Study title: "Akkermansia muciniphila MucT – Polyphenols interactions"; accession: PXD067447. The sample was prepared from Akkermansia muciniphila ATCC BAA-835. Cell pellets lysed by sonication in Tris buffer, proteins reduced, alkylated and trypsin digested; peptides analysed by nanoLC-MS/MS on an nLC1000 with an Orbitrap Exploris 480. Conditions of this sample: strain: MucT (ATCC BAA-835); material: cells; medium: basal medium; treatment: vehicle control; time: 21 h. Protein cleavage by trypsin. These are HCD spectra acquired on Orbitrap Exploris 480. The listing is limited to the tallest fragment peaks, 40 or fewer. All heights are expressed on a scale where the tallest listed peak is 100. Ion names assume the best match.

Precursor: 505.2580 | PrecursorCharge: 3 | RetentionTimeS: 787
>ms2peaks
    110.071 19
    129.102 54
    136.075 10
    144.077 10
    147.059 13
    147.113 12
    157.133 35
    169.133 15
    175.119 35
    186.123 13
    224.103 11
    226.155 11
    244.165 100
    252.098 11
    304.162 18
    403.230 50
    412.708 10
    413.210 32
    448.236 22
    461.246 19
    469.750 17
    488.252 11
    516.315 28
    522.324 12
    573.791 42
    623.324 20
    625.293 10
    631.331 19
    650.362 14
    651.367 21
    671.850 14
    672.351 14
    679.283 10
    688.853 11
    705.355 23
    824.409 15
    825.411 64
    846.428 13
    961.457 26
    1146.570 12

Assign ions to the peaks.
175.119 y1
304.162 y2
403.230 y3
516.315 y4
846.428 y7
961.457 y8
1146.570 y10
573.791 y10²⁺
623.324 y11²⁺
671.850 y12²⁺
448.236 y12³⁺
252.098 b3-NH3
144.077 a2
672.351 y12²⁺ 13C

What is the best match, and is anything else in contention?
  NGPVGKDTNDLVER (very high, 99%)